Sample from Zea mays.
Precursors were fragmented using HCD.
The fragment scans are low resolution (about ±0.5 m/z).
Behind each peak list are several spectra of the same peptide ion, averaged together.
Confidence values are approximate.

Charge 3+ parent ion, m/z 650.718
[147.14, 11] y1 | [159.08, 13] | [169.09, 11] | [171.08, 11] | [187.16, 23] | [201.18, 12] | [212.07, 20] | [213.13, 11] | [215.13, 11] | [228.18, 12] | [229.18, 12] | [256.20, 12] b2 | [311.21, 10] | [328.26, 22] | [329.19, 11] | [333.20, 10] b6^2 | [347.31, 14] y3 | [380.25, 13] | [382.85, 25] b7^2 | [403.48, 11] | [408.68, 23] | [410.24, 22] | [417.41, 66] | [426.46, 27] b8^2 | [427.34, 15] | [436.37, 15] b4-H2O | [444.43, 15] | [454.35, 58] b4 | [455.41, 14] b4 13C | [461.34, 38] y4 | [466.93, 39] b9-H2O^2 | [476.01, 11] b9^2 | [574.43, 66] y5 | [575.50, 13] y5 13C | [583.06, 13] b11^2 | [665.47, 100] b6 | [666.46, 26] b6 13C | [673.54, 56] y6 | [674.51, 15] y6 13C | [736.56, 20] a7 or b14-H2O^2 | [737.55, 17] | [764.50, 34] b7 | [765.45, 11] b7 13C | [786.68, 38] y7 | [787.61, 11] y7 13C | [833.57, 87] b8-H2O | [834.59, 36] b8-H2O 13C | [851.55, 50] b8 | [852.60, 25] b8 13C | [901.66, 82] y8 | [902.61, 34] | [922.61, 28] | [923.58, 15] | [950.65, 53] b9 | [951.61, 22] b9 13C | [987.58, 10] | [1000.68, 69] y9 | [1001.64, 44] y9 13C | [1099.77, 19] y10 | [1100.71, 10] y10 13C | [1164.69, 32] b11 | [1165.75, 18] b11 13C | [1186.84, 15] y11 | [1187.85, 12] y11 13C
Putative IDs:
* RVPTPNVSVVDLVINTVK | 0.99
PTMs: none
Chemical formula: C87H152N24O26
Calculated monoisotopic mass: 1949.1310 Da